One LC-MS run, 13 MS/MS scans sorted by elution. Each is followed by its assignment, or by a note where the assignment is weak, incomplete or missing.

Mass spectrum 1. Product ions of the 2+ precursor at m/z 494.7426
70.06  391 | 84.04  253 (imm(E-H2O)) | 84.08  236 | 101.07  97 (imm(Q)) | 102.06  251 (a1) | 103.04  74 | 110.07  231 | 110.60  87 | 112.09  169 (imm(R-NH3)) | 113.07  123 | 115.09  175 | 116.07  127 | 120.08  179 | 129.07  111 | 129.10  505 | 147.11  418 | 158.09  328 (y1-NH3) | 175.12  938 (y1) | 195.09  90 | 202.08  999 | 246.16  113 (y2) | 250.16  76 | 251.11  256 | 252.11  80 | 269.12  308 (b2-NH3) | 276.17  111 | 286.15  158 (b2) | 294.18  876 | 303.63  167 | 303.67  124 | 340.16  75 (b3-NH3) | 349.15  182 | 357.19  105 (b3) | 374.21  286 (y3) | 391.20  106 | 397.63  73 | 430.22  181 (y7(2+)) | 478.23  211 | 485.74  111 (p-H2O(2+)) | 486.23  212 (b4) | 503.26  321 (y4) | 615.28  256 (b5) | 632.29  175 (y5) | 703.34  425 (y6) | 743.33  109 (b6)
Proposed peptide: ERAEEQAR, 0.99
Share of listed intensity explained: 45% | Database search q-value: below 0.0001

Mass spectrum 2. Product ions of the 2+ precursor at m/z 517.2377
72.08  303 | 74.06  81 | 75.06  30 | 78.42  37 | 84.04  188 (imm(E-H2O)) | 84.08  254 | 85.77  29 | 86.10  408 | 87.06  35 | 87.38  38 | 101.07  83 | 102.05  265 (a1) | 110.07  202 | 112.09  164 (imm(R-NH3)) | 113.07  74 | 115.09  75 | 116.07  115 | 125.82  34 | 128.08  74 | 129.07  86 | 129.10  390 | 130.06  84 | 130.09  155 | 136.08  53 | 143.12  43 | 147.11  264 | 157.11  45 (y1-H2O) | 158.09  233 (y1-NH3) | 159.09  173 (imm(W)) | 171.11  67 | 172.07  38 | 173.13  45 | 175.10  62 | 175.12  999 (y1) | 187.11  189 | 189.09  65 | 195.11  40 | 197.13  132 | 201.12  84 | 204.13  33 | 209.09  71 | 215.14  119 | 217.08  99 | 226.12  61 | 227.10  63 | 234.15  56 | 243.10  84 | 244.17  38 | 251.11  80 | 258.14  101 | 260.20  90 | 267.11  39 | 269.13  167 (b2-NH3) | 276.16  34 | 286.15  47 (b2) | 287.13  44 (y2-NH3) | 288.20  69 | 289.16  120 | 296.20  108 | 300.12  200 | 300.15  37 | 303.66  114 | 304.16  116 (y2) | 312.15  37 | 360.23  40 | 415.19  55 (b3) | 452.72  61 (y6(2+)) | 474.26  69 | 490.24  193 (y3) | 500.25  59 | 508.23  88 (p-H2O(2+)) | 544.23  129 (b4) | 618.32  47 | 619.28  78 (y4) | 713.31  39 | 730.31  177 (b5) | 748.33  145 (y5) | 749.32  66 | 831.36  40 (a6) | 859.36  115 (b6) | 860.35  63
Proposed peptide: EREEWER, 0.99
Share of listed intensity explained: 38% | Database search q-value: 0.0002

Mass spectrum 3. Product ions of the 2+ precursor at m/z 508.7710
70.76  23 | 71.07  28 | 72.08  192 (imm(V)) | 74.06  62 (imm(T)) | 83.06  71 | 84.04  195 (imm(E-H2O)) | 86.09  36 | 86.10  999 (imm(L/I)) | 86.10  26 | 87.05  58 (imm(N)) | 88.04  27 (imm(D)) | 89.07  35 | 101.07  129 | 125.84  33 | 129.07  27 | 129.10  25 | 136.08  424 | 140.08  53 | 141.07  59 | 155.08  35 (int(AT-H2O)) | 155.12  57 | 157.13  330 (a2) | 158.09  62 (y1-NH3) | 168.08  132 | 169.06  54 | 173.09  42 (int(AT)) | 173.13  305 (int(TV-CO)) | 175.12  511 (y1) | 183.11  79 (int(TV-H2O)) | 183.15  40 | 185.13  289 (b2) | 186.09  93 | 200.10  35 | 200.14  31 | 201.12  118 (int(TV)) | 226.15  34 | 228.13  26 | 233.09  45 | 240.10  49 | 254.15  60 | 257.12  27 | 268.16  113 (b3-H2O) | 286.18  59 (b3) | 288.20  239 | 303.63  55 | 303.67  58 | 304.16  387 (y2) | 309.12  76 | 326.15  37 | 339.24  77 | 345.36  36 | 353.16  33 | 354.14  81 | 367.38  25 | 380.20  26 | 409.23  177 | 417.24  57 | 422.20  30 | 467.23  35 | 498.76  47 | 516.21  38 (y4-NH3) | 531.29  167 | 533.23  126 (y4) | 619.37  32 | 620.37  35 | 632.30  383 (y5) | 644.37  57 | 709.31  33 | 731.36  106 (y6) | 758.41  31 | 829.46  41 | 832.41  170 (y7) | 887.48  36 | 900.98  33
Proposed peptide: LATVVNDER, 0.99
Share of listed intensity explained: 59% | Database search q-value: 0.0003

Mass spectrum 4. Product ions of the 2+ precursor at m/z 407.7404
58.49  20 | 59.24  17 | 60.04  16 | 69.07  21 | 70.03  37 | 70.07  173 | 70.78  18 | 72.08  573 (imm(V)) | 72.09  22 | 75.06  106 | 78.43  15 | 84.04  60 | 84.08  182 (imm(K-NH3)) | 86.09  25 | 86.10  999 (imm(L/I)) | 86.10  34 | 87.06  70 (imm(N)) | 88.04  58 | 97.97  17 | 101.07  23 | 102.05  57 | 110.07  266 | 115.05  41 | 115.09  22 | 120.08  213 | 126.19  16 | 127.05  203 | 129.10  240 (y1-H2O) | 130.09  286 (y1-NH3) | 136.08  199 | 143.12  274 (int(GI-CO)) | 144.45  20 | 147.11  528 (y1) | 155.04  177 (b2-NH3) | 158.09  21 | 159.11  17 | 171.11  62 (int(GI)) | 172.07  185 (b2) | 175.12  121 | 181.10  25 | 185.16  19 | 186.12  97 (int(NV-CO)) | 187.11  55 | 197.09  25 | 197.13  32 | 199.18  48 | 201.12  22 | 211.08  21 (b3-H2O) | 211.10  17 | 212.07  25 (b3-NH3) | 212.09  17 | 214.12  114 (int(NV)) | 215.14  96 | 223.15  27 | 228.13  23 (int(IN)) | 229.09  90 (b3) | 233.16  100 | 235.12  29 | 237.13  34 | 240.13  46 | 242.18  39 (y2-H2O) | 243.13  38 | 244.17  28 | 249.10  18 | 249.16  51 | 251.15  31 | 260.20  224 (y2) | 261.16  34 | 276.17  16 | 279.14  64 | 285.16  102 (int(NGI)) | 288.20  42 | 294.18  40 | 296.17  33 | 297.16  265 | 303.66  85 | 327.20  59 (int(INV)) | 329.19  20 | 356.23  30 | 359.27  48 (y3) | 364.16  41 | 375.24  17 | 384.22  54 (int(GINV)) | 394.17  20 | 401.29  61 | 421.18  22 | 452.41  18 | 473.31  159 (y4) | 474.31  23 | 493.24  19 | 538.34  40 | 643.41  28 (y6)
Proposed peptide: GNGINVLK, 0.95
Share of listed intensity explained: 57%

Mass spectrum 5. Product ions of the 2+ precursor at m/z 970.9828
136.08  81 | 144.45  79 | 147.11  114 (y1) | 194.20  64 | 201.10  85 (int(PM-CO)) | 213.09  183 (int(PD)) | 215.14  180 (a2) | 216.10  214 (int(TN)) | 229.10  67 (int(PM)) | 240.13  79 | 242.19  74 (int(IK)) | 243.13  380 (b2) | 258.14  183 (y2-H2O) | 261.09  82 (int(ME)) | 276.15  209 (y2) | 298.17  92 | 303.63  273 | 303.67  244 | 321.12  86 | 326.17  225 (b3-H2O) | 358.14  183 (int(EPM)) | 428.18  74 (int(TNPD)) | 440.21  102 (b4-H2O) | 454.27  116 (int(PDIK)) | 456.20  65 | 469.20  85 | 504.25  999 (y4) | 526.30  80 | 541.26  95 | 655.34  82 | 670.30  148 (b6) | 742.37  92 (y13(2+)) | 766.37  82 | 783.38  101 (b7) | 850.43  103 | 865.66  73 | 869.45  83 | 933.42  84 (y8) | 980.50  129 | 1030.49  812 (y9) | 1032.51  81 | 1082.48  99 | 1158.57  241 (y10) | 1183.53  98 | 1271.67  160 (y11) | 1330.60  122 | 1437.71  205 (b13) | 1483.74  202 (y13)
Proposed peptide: LETNPDIKPSNVEPMEK, 0.99
Share of listed intensity explained: 71% | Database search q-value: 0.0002

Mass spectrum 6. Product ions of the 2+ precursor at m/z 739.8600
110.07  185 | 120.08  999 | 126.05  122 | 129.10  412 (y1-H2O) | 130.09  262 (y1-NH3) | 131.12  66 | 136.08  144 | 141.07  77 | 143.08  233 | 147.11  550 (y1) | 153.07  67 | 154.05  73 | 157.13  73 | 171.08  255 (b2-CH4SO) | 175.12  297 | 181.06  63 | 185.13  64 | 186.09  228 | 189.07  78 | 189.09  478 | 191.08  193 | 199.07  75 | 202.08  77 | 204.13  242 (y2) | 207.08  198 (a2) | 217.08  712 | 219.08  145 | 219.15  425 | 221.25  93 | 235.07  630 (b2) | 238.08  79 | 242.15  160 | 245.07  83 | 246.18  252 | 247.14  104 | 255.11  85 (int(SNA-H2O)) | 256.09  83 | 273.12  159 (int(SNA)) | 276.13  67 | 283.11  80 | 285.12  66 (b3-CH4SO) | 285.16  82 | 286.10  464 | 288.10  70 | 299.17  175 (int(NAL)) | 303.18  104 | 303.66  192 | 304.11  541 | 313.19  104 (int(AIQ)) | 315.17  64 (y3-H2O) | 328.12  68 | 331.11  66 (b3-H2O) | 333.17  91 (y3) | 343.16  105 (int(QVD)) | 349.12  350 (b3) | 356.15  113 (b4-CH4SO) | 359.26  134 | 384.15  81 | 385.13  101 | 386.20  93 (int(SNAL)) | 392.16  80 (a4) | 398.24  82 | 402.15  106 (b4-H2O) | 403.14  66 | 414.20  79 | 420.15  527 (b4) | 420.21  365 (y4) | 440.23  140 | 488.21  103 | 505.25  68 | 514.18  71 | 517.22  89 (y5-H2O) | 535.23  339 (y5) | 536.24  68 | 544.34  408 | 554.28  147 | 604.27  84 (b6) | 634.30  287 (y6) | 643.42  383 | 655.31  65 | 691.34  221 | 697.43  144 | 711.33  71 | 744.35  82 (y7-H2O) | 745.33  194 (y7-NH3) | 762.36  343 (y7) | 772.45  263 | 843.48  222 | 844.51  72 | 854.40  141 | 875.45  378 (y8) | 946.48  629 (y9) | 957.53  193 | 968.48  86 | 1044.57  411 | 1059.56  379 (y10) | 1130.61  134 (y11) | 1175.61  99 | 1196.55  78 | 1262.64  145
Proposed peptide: M[+15.9949]SNALAIQVDSEGK, 0.99
Share of listed intensity explained: 41% | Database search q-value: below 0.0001

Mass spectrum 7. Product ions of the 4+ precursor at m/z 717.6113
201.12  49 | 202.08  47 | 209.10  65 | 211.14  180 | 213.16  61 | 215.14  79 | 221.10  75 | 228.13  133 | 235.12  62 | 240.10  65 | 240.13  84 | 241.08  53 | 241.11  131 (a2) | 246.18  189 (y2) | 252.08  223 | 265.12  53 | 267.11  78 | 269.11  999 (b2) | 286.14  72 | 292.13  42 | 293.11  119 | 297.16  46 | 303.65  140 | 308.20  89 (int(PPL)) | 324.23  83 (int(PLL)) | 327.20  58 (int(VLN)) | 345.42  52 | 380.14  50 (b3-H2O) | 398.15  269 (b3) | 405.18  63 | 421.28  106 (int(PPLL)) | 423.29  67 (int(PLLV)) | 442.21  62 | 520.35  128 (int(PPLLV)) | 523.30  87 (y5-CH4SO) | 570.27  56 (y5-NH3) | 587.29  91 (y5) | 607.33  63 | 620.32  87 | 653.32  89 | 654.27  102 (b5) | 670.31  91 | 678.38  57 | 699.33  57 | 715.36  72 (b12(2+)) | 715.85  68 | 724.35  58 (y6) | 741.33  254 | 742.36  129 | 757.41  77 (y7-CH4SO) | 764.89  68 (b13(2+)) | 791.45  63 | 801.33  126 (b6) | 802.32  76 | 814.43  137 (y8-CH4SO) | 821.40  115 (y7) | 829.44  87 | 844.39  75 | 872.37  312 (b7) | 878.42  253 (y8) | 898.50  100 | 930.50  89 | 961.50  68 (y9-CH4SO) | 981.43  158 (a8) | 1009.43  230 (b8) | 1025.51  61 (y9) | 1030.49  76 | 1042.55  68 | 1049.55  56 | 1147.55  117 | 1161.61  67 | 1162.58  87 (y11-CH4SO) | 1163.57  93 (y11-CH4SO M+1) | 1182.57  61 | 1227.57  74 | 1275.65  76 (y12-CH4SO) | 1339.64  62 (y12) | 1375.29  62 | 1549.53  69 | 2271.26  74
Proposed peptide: MHEQQFAHPPLLVLNSFGPHGM[+15.9949]HVK, 0.99
Share of listed intensity explained: 53% | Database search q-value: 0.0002

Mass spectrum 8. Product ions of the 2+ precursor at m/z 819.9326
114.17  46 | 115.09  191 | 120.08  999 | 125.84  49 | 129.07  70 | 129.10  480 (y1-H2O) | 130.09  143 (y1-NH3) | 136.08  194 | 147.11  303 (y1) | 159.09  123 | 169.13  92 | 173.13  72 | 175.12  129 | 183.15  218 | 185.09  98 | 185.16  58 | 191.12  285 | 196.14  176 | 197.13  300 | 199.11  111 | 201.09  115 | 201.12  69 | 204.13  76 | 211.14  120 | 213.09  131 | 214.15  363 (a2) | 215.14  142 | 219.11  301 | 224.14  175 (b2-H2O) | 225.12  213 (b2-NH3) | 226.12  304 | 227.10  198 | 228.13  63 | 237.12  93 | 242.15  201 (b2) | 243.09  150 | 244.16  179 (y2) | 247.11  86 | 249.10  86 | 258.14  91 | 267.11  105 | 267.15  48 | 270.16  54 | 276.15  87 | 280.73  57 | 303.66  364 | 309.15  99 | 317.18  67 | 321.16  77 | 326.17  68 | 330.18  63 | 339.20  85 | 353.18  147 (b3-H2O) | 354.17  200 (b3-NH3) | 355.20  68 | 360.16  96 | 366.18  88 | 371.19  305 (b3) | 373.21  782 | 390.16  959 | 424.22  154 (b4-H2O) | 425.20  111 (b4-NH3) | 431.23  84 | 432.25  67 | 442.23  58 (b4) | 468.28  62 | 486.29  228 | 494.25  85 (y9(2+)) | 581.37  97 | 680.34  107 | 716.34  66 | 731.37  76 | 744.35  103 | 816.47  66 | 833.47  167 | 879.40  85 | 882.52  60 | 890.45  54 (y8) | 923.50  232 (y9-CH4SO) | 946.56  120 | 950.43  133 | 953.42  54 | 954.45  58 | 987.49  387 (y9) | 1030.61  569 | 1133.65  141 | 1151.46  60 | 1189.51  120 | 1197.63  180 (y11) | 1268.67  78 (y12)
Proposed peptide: QLEAPLPPMM[+15.9949]ASLPK, 0.55; or QLEAPLPPM[+15.9949]MASLPK, 0.40
Same sequence; the site is what is uncertain.

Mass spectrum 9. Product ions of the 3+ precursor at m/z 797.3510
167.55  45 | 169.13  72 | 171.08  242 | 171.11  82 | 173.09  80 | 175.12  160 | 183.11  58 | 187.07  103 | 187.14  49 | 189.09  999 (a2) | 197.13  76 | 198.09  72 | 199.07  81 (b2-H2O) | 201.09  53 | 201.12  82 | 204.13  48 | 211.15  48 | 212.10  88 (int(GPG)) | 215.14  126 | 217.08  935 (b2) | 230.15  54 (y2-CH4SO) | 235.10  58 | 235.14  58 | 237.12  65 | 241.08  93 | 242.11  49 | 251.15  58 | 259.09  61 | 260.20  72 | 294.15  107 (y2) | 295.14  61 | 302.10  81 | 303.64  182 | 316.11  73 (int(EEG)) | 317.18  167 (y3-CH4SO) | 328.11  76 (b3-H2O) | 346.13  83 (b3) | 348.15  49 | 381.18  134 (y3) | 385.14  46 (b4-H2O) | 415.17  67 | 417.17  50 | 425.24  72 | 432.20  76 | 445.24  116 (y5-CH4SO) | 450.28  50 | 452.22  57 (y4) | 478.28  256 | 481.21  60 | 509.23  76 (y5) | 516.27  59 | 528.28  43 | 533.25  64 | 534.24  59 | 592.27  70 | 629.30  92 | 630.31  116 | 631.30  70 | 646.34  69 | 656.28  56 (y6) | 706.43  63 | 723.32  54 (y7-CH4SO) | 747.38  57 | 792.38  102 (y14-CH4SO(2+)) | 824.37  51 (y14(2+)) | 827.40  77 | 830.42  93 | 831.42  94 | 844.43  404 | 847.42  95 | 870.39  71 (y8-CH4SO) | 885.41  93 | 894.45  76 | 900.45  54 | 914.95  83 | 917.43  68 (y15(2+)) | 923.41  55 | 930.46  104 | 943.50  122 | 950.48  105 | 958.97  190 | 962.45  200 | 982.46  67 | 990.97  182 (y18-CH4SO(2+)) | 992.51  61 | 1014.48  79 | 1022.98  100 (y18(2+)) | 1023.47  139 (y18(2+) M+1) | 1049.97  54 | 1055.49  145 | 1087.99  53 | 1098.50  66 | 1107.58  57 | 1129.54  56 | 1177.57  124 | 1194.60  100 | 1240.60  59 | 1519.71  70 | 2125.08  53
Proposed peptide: SEEGPGWTILRDDFMM[+15.9949]GASM[+15.9949]K, 0.75; or SEEGPGWTILRDDFM[+15.9949]MGASM[+15.9949]K, 0.10
Same sequence; the site is what is uncertain.

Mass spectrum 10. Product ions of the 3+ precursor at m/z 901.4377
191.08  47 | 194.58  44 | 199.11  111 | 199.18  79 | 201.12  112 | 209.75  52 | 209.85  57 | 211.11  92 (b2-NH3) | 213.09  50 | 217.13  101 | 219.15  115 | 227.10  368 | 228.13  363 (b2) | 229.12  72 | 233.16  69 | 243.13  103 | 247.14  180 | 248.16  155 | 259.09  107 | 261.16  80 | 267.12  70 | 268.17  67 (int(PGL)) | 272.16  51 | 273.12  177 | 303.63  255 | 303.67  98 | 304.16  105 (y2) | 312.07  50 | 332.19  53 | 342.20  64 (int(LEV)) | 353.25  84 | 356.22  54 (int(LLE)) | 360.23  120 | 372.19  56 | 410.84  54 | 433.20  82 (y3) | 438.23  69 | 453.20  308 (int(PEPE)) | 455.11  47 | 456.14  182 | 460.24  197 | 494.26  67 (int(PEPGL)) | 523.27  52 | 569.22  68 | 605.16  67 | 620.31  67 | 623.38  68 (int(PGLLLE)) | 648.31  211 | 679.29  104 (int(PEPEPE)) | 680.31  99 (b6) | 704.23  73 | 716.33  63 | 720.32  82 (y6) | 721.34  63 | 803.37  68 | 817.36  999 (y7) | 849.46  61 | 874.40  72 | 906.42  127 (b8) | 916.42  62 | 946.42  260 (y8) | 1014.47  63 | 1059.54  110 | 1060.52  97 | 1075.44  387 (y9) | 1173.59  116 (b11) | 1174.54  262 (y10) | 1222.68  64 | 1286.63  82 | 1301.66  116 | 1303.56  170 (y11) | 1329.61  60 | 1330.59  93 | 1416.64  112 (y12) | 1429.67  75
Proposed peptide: VQPEPEPEPGLLLEVEEPGTEEER, 0.99
Share of listed intensity explained: 44% | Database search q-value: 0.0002

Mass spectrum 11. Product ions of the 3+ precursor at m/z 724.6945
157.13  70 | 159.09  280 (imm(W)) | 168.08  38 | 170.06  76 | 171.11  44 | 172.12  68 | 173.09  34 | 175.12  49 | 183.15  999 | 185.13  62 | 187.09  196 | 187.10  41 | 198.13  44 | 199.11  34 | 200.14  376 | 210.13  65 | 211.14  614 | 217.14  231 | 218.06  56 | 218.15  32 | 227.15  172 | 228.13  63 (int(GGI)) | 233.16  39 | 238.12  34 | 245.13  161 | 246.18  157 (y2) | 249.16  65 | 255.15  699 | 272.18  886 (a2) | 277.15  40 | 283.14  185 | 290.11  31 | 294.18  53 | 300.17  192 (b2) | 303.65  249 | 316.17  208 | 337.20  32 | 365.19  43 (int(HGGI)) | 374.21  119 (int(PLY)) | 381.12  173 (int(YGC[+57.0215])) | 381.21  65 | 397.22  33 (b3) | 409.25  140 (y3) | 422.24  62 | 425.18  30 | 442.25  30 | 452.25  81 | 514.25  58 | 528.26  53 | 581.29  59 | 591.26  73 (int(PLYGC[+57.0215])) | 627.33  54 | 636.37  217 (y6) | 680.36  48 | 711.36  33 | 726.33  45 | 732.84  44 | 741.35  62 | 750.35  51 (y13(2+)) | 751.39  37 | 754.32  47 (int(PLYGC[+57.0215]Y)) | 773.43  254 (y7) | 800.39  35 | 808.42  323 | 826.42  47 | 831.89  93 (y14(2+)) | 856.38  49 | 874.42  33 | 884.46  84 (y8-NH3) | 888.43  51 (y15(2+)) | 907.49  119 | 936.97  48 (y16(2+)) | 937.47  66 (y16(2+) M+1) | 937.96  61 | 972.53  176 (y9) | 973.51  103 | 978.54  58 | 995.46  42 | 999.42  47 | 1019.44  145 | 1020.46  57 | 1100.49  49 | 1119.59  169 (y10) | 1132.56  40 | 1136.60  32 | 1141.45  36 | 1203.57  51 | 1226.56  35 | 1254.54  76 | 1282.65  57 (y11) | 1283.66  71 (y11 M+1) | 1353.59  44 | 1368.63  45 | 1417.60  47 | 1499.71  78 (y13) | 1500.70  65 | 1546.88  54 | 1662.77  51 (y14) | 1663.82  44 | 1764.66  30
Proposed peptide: WLPLYGC[+57.0215]YFAQHGGIYVK, 0.99
Share of listed intensity explained: 32% | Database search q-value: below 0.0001

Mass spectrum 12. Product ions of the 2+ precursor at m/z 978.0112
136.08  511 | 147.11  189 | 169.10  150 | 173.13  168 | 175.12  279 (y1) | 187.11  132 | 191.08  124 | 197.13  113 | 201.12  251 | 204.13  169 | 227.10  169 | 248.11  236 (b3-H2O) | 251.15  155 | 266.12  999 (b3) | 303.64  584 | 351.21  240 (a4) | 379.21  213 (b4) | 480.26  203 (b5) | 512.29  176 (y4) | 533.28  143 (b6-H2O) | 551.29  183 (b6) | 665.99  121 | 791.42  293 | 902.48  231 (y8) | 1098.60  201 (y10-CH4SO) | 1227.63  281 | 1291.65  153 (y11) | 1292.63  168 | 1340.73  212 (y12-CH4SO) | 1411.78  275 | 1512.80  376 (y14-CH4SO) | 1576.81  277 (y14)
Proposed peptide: GAHLTALEM[+15.9949]LTAFASHIR, 0.90
Share of listed intensity explained: 52% | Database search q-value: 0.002

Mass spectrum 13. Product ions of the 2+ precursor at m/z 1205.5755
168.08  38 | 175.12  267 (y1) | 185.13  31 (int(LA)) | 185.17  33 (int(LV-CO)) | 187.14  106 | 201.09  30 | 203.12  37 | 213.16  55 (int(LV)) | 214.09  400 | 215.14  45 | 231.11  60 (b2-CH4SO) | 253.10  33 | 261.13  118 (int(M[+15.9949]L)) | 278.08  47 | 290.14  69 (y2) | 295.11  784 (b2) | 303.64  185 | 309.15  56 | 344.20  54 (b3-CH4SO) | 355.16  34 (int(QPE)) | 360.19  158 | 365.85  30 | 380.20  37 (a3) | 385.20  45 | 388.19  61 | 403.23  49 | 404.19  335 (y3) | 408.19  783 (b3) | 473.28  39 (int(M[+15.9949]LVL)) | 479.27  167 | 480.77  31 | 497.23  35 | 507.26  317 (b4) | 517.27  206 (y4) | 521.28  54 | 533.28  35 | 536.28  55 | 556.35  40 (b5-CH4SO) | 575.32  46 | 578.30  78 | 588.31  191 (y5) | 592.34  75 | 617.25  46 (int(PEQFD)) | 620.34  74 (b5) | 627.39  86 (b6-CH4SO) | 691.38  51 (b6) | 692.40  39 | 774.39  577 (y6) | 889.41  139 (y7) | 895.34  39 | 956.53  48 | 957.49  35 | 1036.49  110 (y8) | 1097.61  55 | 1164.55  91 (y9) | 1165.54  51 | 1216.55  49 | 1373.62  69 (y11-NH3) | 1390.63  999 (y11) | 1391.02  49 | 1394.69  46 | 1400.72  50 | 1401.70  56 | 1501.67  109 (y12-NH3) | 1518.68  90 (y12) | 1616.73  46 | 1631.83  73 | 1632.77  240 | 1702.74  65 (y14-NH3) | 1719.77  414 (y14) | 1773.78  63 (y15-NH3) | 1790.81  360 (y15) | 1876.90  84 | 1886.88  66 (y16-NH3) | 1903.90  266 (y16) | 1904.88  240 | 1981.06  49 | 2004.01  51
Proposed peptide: FM[+15.9949]LVLASNQPEQFDWAINDR, 0.99
Share of listed intensity explained: 69% | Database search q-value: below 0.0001

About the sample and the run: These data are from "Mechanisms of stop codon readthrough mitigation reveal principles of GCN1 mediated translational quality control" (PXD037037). Organisms in this study: Caenorhabditis elegans and Homo sapiens. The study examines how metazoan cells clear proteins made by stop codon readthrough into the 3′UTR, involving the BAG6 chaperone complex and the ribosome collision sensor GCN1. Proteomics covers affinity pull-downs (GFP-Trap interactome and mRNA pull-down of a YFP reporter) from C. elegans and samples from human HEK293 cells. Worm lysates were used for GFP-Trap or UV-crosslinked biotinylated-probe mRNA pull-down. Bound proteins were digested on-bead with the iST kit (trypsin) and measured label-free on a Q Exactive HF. Enzymatic digestion was performed using trypsin. The instrument was Q Exactive HF, and the fragmentation method was HCD.